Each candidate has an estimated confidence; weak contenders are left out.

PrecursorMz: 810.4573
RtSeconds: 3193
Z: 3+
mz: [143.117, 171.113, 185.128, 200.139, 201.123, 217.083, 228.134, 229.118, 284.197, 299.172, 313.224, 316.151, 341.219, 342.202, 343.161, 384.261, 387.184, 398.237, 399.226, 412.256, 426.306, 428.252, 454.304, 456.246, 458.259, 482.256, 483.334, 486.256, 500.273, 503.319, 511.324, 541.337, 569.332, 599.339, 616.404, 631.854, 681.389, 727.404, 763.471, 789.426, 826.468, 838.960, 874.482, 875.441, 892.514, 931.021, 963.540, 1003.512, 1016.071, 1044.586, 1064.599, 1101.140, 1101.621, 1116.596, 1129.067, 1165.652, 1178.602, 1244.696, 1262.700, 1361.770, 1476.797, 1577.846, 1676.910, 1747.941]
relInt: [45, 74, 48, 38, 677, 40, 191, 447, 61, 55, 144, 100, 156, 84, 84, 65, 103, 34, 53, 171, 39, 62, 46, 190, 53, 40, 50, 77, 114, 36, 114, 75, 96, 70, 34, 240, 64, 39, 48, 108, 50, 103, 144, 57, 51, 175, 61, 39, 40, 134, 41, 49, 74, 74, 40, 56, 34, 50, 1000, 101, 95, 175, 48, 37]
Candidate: DIIGGILAVTDVPTTAEFLDKIK (99%)
Error: +1.5 ppm
Backbone bonds with an ion: 17 of 22
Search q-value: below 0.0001
Protein: DNA-directed RNA polymerase subunit beta' (rpoC, F0RA29)
Order not fixed by the main ion series: D1-I2, T15-A16, D20-K23
Peak identities:
int IG-28: 143.117
int IG: 171.113
int LA: 185.128
a2: 201.123
int TD: 217.083
int IGG: 228.134
b2: 229.118
int IIG: 284.197
int VTD: 316.151
int IIGG: 341.219
b3: 342.202
b4: 399.226
a5: 428.252
b5: 456.246
y4: 503.319
a6: 541.337
b6: 569.332
y5: 616.404
y11^2+: 631.854
y12^2+: 681.389
y6: 763.471
y14^2+: 789.426
y15^2+: 838.960
y16^2+: 874.482
y7: 892.514
y17^2+: 931.021
y19^2+: 1016.071
y20^2+: 1044.586
y9: 1064.599
y10: 1165.652
y11-18: 1244.696
y11: 1262.700
y12: 1361.770
y13: 1476.797
y14: 1577.846
y15: 1676.910
y16: 1747.941

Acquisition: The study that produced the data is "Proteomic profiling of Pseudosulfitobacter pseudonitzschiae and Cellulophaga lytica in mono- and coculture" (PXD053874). The study's record names Cellulophaga lytica and Pseudosulfitobacter pseudonitzschiae. Sample conditions: material: cells from agar colonies; medium: RMAR agar (1.2% agar). For digestion, trypsin was used. Instrument = Orbitrap Exploris 480; fragmentation = HCD.